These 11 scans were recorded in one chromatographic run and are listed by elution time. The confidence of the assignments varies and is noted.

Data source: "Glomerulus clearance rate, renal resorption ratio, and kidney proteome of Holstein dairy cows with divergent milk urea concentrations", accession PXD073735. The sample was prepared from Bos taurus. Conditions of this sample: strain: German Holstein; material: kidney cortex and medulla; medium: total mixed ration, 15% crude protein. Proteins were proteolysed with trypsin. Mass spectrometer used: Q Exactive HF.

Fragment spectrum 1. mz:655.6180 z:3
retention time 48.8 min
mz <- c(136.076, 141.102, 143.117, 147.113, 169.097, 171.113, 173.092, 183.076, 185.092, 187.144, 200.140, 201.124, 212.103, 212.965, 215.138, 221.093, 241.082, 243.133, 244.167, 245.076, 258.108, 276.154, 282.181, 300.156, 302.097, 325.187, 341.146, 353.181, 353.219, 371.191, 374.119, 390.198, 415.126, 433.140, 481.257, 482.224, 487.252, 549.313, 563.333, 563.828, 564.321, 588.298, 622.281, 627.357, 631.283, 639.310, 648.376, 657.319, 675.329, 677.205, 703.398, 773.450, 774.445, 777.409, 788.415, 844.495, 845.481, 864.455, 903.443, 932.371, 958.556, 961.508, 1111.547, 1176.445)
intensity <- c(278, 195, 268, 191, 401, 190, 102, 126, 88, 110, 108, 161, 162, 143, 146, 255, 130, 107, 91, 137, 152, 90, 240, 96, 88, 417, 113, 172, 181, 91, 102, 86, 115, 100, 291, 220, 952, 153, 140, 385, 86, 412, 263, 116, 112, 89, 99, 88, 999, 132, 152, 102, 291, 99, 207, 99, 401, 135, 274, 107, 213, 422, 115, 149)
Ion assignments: 147.113 [y1 +K] | 276.154 [y2 +E] | 390.198 [y3 +N] | 487.252 [y4 +P] | 588.298 [y5 +T] | 675.329 [y6 +S] | 788.415 [y7 +L] | 903.443 [y8 +D] | 258.108 [b3 +EAG] | 371.191 [b4 +I] | 631.283 [b6 +EM] | 932.371 [b9 +GDE] | 1176.445 [b11 +ED] | 657.319 [y6-H2O] | 183.076 [b2-H2O] | 353.181 [b4-H2O] | 482.224 [b5-H2O] | 173.092 [a2] | 300.156 [internal-GIE] | 302.097 [internal-GDE] | 341.146 [internal-PNE] | 374.119 [internal-DEE] | 433.140 [internal-EMGD]
Top hit: EAGIEMGDEEDLSTPNEK at M+1 99%
Monoisotopic mass: 1962.8364 Da | Protein: Aspartate--tRNA ligase, cytoplasmic (DARS1, Q3SYZ4) | Location: 357-374 | Taxon: Bos taurus

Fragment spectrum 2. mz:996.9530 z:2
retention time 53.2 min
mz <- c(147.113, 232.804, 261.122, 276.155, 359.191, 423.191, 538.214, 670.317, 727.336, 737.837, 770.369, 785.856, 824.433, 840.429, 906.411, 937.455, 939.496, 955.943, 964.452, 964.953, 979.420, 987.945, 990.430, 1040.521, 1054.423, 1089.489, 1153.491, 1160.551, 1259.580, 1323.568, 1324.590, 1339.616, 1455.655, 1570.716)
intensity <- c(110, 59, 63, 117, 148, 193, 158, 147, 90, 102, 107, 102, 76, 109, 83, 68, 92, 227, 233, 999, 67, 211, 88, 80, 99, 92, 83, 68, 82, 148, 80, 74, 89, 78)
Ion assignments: 147.113 [y1 +K] | 276.155 [y2 +E] | 423.191 [y3 +M[Oxidation]] | 538.214 [y4 +D] | 1054.423 [y8] | 261.122 [b2 +YP] | 939.496 [b8] | 1040.521 [b9 +T] | 1570.716 [b13] | 785.856 [b13 2+] | 359.191 [y3-CH4SO] | 906.411 [y15-H2O 2+] | 964.953 [p-CH4SO 2+] | 987.945 [p-H2O 2+]
Top hit: YPIEH[Oxidation]GIITNWDDM[Oxidation]EK 15%; or YP[Oxidation]IEHGIITNWDDM[Oxidation]EK 10%; or something unlisted 75%

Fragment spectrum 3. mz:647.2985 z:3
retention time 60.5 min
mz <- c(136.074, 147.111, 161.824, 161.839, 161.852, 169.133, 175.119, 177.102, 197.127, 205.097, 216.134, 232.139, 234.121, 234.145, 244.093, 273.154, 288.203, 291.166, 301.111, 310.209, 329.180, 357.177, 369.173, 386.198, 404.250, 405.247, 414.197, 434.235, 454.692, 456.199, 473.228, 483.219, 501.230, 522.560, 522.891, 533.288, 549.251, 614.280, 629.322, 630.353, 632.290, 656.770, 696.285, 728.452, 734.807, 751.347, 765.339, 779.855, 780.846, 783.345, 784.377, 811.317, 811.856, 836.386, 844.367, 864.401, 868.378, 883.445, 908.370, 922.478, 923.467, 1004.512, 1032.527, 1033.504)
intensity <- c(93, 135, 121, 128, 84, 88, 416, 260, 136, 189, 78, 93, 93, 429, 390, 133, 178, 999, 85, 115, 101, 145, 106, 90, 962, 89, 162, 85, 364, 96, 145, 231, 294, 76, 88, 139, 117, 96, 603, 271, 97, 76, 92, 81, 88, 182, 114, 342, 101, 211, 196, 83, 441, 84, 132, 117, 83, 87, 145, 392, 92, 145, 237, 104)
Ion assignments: 175.119 [y1 +R] | 696.285 [y6] | 811.317 [y7 +D] | 908.370 [y8 +P] | 454.692 [y8 2+] | 656.770 [y12 2+] | 734.807 [y14 2+ +GV] | 783.345 [y15 2+ +P] | 811.856 [y16 2+ +G] | 205.097 [b2 +GF] | 1032.527 [b11] | 751.347 [y15-CH4SO 2+] | 779.855 [y16-CH4SO 2+] | 177.102 [a2] | 1004.512 [a11]
Top hit: GFIGPGVDVPAPDM[Oxidation]STGER plus a sodium ion in place of a proton (+21.982 Da), site not determined 90%

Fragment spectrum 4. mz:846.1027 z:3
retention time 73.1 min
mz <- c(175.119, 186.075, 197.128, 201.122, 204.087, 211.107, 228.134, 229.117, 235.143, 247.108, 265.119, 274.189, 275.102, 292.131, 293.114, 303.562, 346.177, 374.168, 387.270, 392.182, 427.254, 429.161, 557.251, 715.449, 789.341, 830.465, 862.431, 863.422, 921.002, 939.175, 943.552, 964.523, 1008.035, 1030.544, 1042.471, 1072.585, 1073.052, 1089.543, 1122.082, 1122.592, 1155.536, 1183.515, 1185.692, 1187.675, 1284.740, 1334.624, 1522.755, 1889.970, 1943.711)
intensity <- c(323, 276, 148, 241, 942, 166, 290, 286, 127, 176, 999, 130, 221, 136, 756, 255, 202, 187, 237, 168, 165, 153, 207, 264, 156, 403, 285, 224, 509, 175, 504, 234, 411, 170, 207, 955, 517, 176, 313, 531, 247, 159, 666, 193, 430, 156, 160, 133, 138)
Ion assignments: 175.119 [y1 +R] | 274.189 [y2 +V] | 387.270 [y3 +L] | 715.449 [y6 +TNI] | 830.465 [y7 +D] | 943.552 [y8 +L] | 1072.585 [y9 +E] | 1185.692 [y10 +I] | 1284.740 [y11 +V] | 921.002 [y16 2+] | 964.523 [y17 2+ +S] | 1008.035 [y18 2+ +S] | 1122.082 [y20 2+ +VE] | 293.114 [b2 +EY] | 392.182 [b3 +V] | 275.102 [b2-H2O] | 374.168 [b3-H2O] | 265.119 [a2] | 201.122 [internal-VE-CO] | 211.107 [internal-VE-H2O] | 228.134 [internal-NI] | 229.117 [internal-VE] | 429.161 [internal-PSED] | 1122.592 [y20 2+ isotope]
Top hit: EYVESSPSEDKVIELDTNILVR at M+1 99%
Monoisotopic mass: 2534.2752 Da | Protein: Vacuolar protein sorting 13 homolog A (VPS13A, F1MM35) | Location: 2581-2602 | Taxon: Bos taurus

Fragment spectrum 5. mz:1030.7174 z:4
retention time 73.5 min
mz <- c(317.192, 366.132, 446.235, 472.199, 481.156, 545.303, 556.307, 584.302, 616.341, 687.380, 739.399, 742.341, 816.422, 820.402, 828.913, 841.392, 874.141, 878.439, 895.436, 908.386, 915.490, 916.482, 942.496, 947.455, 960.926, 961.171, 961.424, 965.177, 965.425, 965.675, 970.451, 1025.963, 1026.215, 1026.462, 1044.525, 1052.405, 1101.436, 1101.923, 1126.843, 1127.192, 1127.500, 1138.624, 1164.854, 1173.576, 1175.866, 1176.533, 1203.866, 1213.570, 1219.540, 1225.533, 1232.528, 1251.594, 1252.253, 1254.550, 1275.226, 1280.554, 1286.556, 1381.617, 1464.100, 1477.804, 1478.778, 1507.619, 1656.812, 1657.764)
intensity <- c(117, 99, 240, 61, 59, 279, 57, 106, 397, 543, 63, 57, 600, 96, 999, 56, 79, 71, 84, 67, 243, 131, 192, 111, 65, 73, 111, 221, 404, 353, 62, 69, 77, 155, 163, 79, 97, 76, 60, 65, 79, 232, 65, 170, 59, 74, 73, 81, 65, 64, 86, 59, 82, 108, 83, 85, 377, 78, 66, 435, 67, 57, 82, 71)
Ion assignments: 317.192 [y3 +AAR] | 446.235 [y4 +E] | 545.303 [y5 +V] | 616.341 [y6 +A] | 687.380 [y7 +A] | 816.422 [y8 +E] | 915.490 [y9 +V] | 1044.525 [y10 +E] | 1173.576 [y11 +E] | 1656.812 [y16] | 828.913 [y16 2+] | 878.439 [y17 2+ +V] | 965.675 [y36 4+] | 1026.462 [b9] | 1232.528 [b22 2+] | 1225.533 [b34 3+] | 820.402 [y16-NH3 2+] | 1213.570 [y23-H2O 2+] | 1026.215 [p-H2O 4+] | 366.132 [internal-DSY] | 481.156 [internal-DSYD]
Top hit: FLPCSSYLDSYDPSTGEVYCHVPNSGKEEVEAAVEAAR 90%
Monoisotopic mass: 4118.8514 Da | Protein: 2-aminomuconic semialdehyde dehydrogenase (ALDH8A1, A0A140T874) | Location: 18-55 | Taxon: Bos taurus

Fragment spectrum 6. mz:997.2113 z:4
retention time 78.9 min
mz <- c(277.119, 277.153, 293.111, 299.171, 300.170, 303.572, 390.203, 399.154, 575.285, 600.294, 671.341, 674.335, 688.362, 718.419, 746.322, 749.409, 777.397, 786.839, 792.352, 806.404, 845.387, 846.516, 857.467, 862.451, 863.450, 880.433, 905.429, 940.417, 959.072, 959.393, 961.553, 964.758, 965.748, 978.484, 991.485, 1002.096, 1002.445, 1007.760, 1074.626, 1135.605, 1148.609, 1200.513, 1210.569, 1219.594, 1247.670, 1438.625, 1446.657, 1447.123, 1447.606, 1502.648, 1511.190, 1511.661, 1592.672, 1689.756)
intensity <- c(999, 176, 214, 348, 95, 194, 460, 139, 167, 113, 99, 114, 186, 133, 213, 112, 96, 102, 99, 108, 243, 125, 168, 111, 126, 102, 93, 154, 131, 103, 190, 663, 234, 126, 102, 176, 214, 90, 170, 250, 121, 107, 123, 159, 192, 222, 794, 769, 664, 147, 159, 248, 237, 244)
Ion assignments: 862.451 [y7] | 1219.594 [y10 +DEI] | 1689.756 [y14] | 845.387 [y14 2+] | 1446.657 [y23 2+] | 964.758 [y23 3+] | 1007.760 [y24 3+ +E] | 1592.672 [y25 2+ +Y] | 277.119 [b2 +FE] | 390.203 [b3 +I] | 688.362 [b6 +INA] | 1502.648 [y24-NH3 2+] | 600.294 [b5-NH3] | 671.341 [b6-NH3] | 299.171 [internal-INA] | 863.450 [y7 isotope]
Top hit: FEIINAIYEPTEEEC[Propionamide]EWKPDEEDEISEELKEK at M+1 90%
Monoisotopic mass: 3983.8034 Da

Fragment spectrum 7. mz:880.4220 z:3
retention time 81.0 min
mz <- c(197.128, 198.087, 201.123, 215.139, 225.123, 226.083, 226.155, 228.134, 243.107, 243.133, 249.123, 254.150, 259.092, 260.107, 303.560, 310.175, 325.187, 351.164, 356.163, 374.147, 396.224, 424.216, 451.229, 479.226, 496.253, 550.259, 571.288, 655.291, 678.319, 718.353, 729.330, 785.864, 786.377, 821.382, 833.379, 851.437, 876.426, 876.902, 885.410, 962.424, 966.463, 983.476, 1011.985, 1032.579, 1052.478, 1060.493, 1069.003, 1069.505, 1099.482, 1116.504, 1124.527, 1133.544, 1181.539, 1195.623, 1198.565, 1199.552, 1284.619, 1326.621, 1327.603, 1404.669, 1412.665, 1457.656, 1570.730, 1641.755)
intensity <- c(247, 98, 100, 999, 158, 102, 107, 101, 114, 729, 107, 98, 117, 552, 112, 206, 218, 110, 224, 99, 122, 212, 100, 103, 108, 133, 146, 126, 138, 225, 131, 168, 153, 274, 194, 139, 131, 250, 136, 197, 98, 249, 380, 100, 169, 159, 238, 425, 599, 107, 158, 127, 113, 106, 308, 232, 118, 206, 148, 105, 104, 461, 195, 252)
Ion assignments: 310.175 [y2 +YK] | 424.216 [y3 +N] | 571.288 [y4 +F] | 718.353 [y5 +F] | 833.379 [y6 +D] | 962.424 [y7 +E] | 1099.482 [y8 +H] | 1198.565 [y9 +V] | 1326.621 [y10 +Q] | 1457.656 [y11 +M] | 729.330 [y11 2+] | 1570.730 [y12 +I] | 785.864 [y12 2+] | 1641.755 [y13 +A] | 821.382 [y13 2+] | 885.410 [y14 2+ +Q] | 983.476 [y16 2+ +PV] | 1011.985 [y17 2+ +G] | 1069.003 [y18 2+ +N] | 243.133 [b2 +EI] | 351.164 [y5-NH3 2+] | 1181.539 [y9-NH3] | 876.426 [y14-H2O 2+] | 876.902 [y14-NH3 2+] | 1060.493 [y18-NH3 2+] | 1124.527 [y19-NH3 2+] | 225.123 [b2-H2O] | 356.163 [b3-H2O] | 655.291 [b6-H2O] | 215.139 [a2] | 197.128 [internal-PV] | 228.134 [internal-VQ] | 243.107 [internal-QN] | 254.150 [internal-GPV] | 260.107 [internal-MQ] | 325.187 [internal-PVQ] | 374.147 [internal-MQN] | 396.224 [internal-PVQA] | 1069.505 [y18 2+ isotope]
Top hit: EIMQNGPVQAIMQVHEDFFNYK at M+1 98%
Monoisotopic mass: 2637.2356 Da | Protein: Tubulointerstitial nephritis antigen (TINAG, Q3SZI1) | Location: 367-388 | Taxon: Bos taurus

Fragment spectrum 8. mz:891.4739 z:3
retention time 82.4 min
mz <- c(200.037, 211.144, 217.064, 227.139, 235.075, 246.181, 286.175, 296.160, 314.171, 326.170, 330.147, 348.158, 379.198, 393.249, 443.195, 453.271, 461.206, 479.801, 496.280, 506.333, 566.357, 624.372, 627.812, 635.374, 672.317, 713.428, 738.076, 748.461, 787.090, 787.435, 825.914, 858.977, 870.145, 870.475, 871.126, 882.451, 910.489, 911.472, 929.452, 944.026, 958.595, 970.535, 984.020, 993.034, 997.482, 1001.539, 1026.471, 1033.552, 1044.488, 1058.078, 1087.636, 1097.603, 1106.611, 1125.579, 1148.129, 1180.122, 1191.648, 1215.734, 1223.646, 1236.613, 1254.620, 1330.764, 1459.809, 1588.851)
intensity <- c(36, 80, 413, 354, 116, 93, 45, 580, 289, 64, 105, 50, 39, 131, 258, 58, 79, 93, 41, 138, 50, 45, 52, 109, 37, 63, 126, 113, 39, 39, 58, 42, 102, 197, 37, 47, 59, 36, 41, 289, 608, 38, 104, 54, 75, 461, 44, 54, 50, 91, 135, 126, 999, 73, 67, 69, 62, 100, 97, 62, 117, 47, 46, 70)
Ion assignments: 246.181 [y2 +VK] | 393.249 [y3 +F] | 506.333 [y4 +L] | 635.374 [y5 +E] | 748.461 [y6 +I] | 958.595 [y8 +PI] | 479.801 [y8 2+] | 1087.636 [y9 +E] | 1215.734 [y10 +K] | 1330.764 [y11 +D] | 1459.809 [y12 +E] | 1588.851 [y13 +E] | 858.977 [y14 2+ +K] | 944.026 [y16 2+ +GL] | 1097.603 [y19-NH3 2+] | 870.145 [p-CH4SO 3+] | 330.147 [internal-LSM[Oxidation]-H2O] | 348.158 [internal-LSM[Oxidation]] | 453.271 [internal-EPII] | 566.357 [internal-PIIEL] | 870.475 [p-CH4SO 3+ isotope]
Top hit: [Carbamyl]-ALSM[Oxidation]PLNGLKEEDKEPIIELFVK 65%; or something unlisted 35%

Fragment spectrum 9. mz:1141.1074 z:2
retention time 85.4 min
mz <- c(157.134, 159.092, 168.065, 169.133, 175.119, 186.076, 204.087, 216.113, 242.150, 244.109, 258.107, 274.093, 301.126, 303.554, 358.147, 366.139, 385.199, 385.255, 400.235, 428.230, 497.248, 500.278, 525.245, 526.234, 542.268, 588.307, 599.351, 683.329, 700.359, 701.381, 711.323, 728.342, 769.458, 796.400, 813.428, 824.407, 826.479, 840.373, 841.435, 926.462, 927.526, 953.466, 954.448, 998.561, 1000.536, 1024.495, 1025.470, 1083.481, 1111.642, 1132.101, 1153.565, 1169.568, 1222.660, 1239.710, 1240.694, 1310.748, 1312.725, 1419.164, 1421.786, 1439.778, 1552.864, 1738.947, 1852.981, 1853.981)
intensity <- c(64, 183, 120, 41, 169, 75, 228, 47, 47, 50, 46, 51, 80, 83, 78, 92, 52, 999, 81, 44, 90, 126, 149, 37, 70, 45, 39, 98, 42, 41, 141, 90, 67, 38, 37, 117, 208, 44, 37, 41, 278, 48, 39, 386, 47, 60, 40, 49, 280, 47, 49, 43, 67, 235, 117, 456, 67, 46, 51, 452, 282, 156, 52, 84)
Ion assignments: 175.119 [y1 +R] | 385.255 [y3 +PI] | 500.278 [y4 +D] | 599.351 [y5 +V] | 769.458 [y7 +GL] | 826.479 [y8 +G] | 927.526 [y9 +T] | 998.561 [y10 +A] | 1111.642 [y11 +L] | 1239.710 [y12 +Q] | 1310.748 [y13 +A] | 1439.778 [y14 +E] | 1552.864 [y15 +L] | 1738.947 [y16 +W] | 1852.981 [y17 +N] | 242.150 [b3 +ALG] | 428.230 [b4 +W] | 542.268 [b5 +N] | 728.342 [b6 +W] | 841.435 [b7 +L] | 1169.568 [b10 +EAQ] | 1222.660 [y12-NH3] | 1421.786 [y14-H2O] | 525.245 [b5-NH3] | 711.323 [b6-NH3] | 824.407 [b7-NH3] | 953.466 [b8-NH3] | 1024.495 [b9-NH3] | 157.134 [a2] | 400.235 [a4] | 700.359 [a6] | 1132.101 [p-NH3 2+] | 216.113 [internal-GW-CO] | 244.109 [internal-GW] | 301.126 [internal-WN] | 159.092 [Imm-W] | 1853.981 [y17 isotope]
Top hit: ALGWNWLEAQLATGGLVDPIR at M+1 99%
Monoisotopic mass: 2279.2063 Da | Protein: Epiplakin 1 (EPPK1, A0A3Q1LMV9) | Location: 144-164 | Taxon: Bos taurus

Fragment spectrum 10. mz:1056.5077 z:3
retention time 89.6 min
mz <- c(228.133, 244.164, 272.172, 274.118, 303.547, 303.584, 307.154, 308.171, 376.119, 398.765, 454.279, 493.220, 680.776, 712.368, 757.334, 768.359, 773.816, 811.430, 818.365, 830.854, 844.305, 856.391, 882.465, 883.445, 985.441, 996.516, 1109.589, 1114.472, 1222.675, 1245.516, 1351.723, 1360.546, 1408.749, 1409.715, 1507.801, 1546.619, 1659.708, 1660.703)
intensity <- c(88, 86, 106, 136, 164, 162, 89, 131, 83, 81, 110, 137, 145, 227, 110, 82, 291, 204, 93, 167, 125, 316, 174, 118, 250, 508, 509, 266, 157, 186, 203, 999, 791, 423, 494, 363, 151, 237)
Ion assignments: 454.279 [y4] | 712.368 [y6 +EE] | 811.430 [y7 +V] | 882.465 [y8 +A] | 996.516 [y9 +N] | 1109.589 [y10 +L] | 1222.675 [y11 +I] | 1351.723 [y12 +E] | 1408.749 [y13 +G] | 1507.801 [y14 +V] | 308.171 [b3 +HGL] | 757.334 [b7] | 856.391 [b8 +V] | 985.441 [b9 +E] | 493.220 [b9 2+] | 1114.472 [b10 +E] | 1245.516 [b11 +M] | 1360.546 [b12 +D] | 680.776 [b12 2+] | 1546.619 [b13 +W] | 773.816 [b13 2+] | 1659.708 [b14 +L] | 228.133 [internal-LN] | 376.119 [internal-EMD] | 1660.703 [b14 isotope]
Top hit: HGLYGDNVEEMDWLVGEILNAVEEHGLK at M+1 99%
Monoisotopic mass: 3165.5077 Da | Protein: Sulfatase N-terminal domain-containing protein (LOC516494, A0ABI0NMJ8) | Location: 319-346 | Taxon: Bos taurus

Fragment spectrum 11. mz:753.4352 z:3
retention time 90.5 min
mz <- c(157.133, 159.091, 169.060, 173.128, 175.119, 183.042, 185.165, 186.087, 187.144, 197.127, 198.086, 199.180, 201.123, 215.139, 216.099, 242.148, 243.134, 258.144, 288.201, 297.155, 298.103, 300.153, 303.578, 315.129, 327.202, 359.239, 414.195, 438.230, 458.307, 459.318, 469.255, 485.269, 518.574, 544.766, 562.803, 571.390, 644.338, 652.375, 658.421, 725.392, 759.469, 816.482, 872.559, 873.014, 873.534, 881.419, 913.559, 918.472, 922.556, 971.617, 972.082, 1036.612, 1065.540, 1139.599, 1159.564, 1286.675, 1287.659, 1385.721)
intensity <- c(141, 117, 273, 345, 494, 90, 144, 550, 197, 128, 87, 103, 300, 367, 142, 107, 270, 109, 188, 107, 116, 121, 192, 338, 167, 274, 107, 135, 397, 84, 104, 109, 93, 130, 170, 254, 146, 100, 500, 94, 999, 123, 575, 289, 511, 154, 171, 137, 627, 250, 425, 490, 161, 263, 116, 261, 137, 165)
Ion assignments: 175.119 [y1 +R] | 288.201 [y2 +L] | 359.239 [y3 +A] | 458.307 [y4 +V] | 571.390 [y5 +L] | 658.421 [y6 +S] | 759.469 [y7 +T] | 872.559 [y8 +L] | 971.617 [y9 +V] | 816.482 [y14 2+] | 873.014 [y15 2+ +L] | 922.556 [y16 2+ +V] | 972.082 [y17 2+ +V] | 1036.612 [y18 2+ +E] | 186.087 [b2 +GQ] | 315.129 [b3 +E] | 414.195 [b4 +V] | 1139.599 [b10] | 1286.675 [b11 +F] | 1385.721 [b12 +V] | 913.559 [y16-H2O 2+] | 169.060 [b2-NH3] | 298.103 [b3-NH3] | 173.128 [internal-SL-CO] | 187.144 [internal-LT-CO] | 197.127 [internal-LT-H2O] | 201.123 [internal-SL] | 215.139 [internal-LT] | 243.134 [internal-LE]
Top hit: GQEVVLDRLEFVLTSLVALR at M+1 99%
Monoisotopic mass: 2256.2842 Da | Protein: Regulator of microtubule dynamics protein 3 (RMDN3, Q1JQC5) | Location: 85-104 | Taxon: Bos taurus